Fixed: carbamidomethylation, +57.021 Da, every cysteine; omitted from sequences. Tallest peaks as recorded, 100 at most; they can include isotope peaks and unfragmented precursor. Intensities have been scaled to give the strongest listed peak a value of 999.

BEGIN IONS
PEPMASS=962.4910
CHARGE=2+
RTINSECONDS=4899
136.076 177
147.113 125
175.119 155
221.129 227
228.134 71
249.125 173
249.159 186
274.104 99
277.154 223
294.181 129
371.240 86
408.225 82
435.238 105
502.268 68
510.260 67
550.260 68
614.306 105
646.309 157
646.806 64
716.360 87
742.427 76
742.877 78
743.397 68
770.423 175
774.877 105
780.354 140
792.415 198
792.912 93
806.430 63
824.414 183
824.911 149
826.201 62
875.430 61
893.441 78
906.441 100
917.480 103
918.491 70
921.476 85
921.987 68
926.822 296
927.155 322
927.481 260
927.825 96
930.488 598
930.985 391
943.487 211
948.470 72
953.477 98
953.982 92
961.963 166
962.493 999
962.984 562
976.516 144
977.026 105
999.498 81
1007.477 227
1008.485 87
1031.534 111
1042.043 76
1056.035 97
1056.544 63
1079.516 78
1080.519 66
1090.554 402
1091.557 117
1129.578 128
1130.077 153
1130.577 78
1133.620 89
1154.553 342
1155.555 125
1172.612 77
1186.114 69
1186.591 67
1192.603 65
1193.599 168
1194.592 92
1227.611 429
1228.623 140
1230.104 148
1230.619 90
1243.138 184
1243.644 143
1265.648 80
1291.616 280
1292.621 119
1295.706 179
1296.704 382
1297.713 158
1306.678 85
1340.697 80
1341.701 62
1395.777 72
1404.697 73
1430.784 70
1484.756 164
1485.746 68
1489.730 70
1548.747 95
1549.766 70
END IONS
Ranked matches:
#1 LYVGSLHFNITEDM(+15.99)LR | confident
Mods: oxidation on M14 | Calculated monoisotopic mass: 1922.9560 Da | Error: +5.9 ppm | Backbone bonds with an ion: 11 of 15 | Order not shown by the fragments: L1-Y2, G4-S5, T11-E12, M14-L15
Peak assignments:
136.076	Y immonium
175.119	y1
249.159	a2
277.154	b2
371.240	y3-CH4SO
435.238	y3
502.268	b5-H2O
550.260	y4
614.306	y10-CH4SO^2
646.309	y10^2
646.806	y10^2 M+1
716.360	y6-CH4SO
742.427	a7
742.877	y13-CH4SO^2
770.423	b7
774.877	y13^2
780.354	y6
792.415	y14-CH4SO^2
792.912	y14-CH4SO^2 M+1
824.414	y14^2
824.911	y14^2 M+1
875.430	b15^2
893.441	y7
917.480	b8
918.491	b8 M+1
930.488	prec-CH4SO^2
930.985	prec-CH4SO^2 M+1
943.487	y8-CH4SO
953.477	prec-H2O^2
953.982	prec-H2O^2 M+1
1007.477	y8
1008.485	y8 M+1
1031.534	b9
1090.554	y9-CH4SO
1091.557	y9-CH4SO M+1
1154.553	y9
1155.555	y9 M+1
1227.611	y10-CH4SO
1228.623	y10-CH4SO M+1
1291.616	y10
1292.621	y10 M+1
1340.697	y11-CH4SO
1341.701	y11-CH4SO M+1
1404.697	y11
1484.756	y13-CH4SO
1485.746	y13-CH4SO M+1
1489.730	b13
1548.747	y13

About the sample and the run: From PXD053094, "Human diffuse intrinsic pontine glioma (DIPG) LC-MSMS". The sample comes from Homo sapiens. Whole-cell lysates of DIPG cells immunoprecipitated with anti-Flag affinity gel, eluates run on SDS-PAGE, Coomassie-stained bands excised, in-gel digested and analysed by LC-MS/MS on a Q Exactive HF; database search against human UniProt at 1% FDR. The sample was digested using trypsin. Instrument used: Q Exactive HF. Fragmentation used: HCD.